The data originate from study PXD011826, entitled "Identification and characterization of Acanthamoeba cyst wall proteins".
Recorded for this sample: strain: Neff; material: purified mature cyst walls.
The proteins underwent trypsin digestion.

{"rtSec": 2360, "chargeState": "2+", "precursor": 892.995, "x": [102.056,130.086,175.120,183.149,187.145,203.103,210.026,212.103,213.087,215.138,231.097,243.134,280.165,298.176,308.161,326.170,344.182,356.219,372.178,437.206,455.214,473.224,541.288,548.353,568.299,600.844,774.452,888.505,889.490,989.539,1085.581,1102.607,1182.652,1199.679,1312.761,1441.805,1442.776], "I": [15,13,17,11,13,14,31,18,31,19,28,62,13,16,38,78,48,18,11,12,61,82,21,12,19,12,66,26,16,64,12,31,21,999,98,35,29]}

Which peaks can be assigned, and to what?
175.120 = y1 +R; 548.353 = y4 +LFL; 774.452 = y6 +PE; 989.539 = y8 +TN; 1199.679 = y10 +PL; 1312.761 = y11 +L; 1441.805 = y12 +E; 231.097 = b2 +ET; 344.182 = b3 +I; 473.224 = b4 +E; 1182.652 = y10-17; 213.087 = b2-18; 326.170 = b3-18; 455.214 = b4-18; 568.299 = b5-18; 102.056 = a1; 203.103 = a2; 187.145 = internal TI-28; 212.103 = internal NP; 215.138 = internal TI; 243.134 = internal IE; 356.219 = internal IEL

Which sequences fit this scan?
ETIELPLTNPELFLR
Match confidence: very strong, 99%

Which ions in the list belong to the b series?
b2, b3 and b4.

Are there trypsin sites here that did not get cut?
No missed cleavages.

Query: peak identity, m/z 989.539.
The signal at m/z 989.539 is annotated y8: the last 8 residues (TNPELFLR), charge 1+.

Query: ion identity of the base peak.
The peak at m/z 1199.679 is assigned to y10, which represents the last 10 residues (PLTNPELFLR), charge 1+.